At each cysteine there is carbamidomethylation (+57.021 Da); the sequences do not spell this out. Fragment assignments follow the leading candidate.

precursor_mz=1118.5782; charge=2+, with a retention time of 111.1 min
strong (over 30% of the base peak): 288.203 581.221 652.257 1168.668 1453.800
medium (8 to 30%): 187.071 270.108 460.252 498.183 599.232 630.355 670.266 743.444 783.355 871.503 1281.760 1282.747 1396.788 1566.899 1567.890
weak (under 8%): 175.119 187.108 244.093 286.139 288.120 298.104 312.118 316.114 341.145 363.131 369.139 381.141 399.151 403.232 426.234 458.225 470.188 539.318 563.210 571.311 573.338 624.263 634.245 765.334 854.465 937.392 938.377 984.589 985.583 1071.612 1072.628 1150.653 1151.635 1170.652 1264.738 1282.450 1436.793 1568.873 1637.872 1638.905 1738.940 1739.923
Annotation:
  175.119 y1+ +R
  288.203 y2+ +L
  403.232 y3+ +D
  460.252 y4+ +G
  573.338 y5+ +L
  630.355 y6+ +G
  743.444 y7+ +L
  871.503 y8+ +Q
  984.589 y9+ +L
  1071.612 y10+ +S
  1168.668 y11+ +P
  1281.760 y12+ +L
  1396.788 y13+ +D
  1453.800 y14+ +G
  1566.899 y15+ +L
  1738.940 y17+ +TA
  312.118 b3+ +[Gln->pyro-Glu]-QAE
  369.139 b4+ +G
  498.183 b5+ +E
  599.232 b6+ +T
  670.266 b7+ +A
  783.355 b8+ +L
  854.465 y8-NH3+
  1150.653 y11-H2O+
  1151.635 y11-NH3+
  1264.738 y12-NH3+
  1436.793 y14-NH3+
  581.221 b6-H2O+
  652.257 b7-H2O+
  765.334 b8-H2O+
  937.392 b10-H2O+
  938.377 b10-NH3+
  341.145 a4+
  470.188 a5+
  187.071 internal-EG
  270.108 internal-GET-H2O
  286.139 internal-LGD
  288.120 internal-GET
  298.104 internal-EGE-H2O
  316.114 internal-EGE
  426.234 internal-PSLQ
  539.318 internal-PSLQL
Proposed peptide: [Gln->pyro-Glu]-QAEGETALGDLPSLQLGLGDLR
Assignment confidence: 99%
Modified residues: cyclisation to pyroglutamate on the N-terminus; Mass error: +1.6 ppm; Explained intensity: 85%; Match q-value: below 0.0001; Species: Sordaria macrospora; Residues whose order the peaks leave open: Q1-E3

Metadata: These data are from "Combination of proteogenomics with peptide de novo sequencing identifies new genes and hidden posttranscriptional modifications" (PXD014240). The origin of the sample is Sordaria macrospora. The sample: strain: R19027 (wild type); genotype: wild type; genome: PRJNA391581; material: mycelium; time: 7 days; medium: BMM liquid medium; method: trypsin digestion, pH 8. The proteins were cleaved with trypsin.